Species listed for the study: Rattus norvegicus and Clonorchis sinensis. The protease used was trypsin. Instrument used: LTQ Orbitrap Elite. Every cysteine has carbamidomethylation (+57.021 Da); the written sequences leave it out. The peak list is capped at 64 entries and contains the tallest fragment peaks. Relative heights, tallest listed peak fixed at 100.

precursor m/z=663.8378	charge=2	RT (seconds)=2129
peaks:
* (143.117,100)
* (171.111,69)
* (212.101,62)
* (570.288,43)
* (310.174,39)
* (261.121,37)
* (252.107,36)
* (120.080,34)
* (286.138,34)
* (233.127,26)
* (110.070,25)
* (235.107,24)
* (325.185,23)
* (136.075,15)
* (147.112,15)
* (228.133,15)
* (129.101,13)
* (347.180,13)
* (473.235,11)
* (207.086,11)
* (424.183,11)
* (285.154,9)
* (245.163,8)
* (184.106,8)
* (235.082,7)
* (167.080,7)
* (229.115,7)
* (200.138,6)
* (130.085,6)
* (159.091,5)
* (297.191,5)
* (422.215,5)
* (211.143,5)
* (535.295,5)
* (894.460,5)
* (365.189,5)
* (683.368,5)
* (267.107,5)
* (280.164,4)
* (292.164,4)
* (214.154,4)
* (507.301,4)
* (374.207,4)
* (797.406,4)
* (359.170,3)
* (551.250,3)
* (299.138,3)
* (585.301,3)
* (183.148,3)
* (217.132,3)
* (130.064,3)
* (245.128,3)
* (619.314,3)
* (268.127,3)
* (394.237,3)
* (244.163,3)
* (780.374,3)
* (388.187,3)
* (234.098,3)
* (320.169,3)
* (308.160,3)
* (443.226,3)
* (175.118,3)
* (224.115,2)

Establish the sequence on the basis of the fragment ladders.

Precursor at m/z 663.8378 and 2+, hence neutral mass 1325.661 Da.

From the C-terminus, the y series, with water plus one proton (19.018) as its origin:
y1 147.112: +128.094 = K
y2 310.174: +163.062 = Y
y3 473.235: +163.061 = Y
y4 570.288: +97.053 = P
y5 683.368: +113.080 = L/I
y6 797.406: +114.038 = N
y7 894.460: +97.054 = P
Subtracting the last y ion from MH+: 432.21 = a stretch that the mass alone does not identify

For the b series, read from the N-terminus and start from a proton (1.007):
b2 171.111: +170.104 = a mass that would fit A + V, or G + L/I
b3 286.138: +115.027 = D

The complement of y 894.460 lies 147.08 from b 286.138: F

Together the steps give <gap 170.104>DFPNLPYYK, with each open stretch written as its mass. I and L are not distinguished.

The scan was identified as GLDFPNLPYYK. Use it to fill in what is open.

GL accounts for the 170.104 gap (calc. 170.106).
Whole peptide: calculated 1325.666 Da, measured 1325.661.

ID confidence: firm, 99%
Peak identities: 143.117 a2, 171.111 b2, 212.101 internal PN, 570.288 y4, 310.174 y2, 261.121 internal PY, 120.080 immonium F, 286.138 b3, 233.127 internal PY-CO, 325.185 internal PNL, 136.075 immonium Y, 147.112 y1, 228.133 internal NL, 129.101 y1-H2O, 473.235 y3, 424.183 internal PYY, 184.106 internal PN-CO, 229.115 internal LD, 200.138 internal NL-CO, 130.085 y1-NH3, 211.143 internal LP, 894.460 y7, 683.368 y5, 292.164 y2-H2O, 374.207 internal LPY, 797.406 y6, 359.170 internal FPN, 585.301 internal PNLPY, 183.148 internal LP-CO, 217.132 internal FP-CO, 245.128 internal FP, 268.127 b3-H2O